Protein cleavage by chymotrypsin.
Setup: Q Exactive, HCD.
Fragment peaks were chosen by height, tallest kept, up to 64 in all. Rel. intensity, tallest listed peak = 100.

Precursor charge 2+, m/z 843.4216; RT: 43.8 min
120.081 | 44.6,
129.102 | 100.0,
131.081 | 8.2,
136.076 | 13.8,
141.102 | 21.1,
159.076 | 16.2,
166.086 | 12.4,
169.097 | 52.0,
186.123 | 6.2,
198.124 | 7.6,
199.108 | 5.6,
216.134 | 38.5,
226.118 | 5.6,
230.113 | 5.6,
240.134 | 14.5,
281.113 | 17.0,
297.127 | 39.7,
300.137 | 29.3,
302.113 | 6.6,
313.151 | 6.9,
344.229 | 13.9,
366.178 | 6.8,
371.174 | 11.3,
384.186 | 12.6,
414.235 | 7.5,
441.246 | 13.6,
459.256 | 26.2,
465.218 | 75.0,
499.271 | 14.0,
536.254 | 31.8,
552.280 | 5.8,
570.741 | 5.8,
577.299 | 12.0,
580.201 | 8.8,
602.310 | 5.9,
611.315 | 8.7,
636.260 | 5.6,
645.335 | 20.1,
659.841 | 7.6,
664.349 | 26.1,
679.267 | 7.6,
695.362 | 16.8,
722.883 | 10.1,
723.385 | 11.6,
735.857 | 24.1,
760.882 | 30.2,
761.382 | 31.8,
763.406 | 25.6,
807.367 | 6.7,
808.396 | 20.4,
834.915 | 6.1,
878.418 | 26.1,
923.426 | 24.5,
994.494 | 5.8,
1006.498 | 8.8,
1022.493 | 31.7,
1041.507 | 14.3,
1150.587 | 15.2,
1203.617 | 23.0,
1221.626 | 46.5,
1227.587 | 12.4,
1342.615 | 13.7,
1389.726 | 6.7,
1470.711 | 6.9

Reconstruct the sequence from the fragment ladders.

The neutral mass calculated from the precursor m/z 843.4216 and charge 2+ is 1684.829 Da.

y series, C-terminal end first, starting from the mass of water plus a proton (19.018):
y1 166.086: +147.068 = F
y2 297.127: +131.041 = M
y4 465.218: +168.091 = possibly A + P (order not shown)
y5 536.254: +71.036 = A
y6 664.349: +128.095 = K
y 1041.507: +377.158 = an unresolved gap
y 1227.587: +186.080 = W
y 1342.615: +115.028 = D
y 1470.711: +128.096 = K
Difference between MH+ and the last y ion: 215.12 = possibly K + S (order not shown)

b ions: N-terminus first, starting mass one proton (1.007):
b2 216.134: +215.127 = possibly K + S (order not shown)
b3 344.229: +128.095 = K
b4 459.256: +115.027 = D
b5 645.335: +186.079 = W
b6 808.396: +163.061 = Y
b7 923.426: +115.030 = D
b8 1022.493: +99.067 = V
b9 1150.587: +128.094 = K
b10 1221.626: +71.039 = A
b12 1389.726: +168.100 = possibly A + P (order not shown)
Remainder from the last b ion to MH+ minus water: 278.10 = possibly D + Y, or F + M (order not shown)

What the steps support is <gap 215.127>KDWYDVKA<gap 168.100>MF; they leave the rest open.

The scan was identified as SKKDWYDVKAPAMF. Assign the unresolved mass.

215.127 Da is SK, whose residues add up to 215.127.
168.100 Da is PA, whose residues add up to 168.090.
Peptide mass: 1684.828 Da (calculated).

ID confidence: 99%
Peak assignments:
y1	166.086
y2	297.127
y4	465.218
y5	536.254
y6	664.349
y9	1041.507
y10	1227.587
y11	1342.615
y12	1470.711
y12++	735.857
b2	216.134
b3	344.229
b4	459.256
b5	645.335
b6	808.396
b7	923.426
b8	1022.493
b9	1150.587
b10	1221.626
b10++	611.315
b11++	659.841
b12	1389.726
b12++	695.362
b13++	760.882
b2-H2O	198.124
b2-NH3	199.108
b4-H2O	441.246
b10-H2O	1203.617
b10-H2O++	602.310
a8	994.494
prec-NH3++	834.915
int(AP-CO)	141.102
int(AP)	169.097
int(APA)	240.134
int(PAM)	300.137
int(DW)	302.113
int(APAM)	371.174
int(DVKA)	414.235
int(DWYD)	580.201
immonium F	120.081
immonium Y	136.076
b13++ M+1	761.382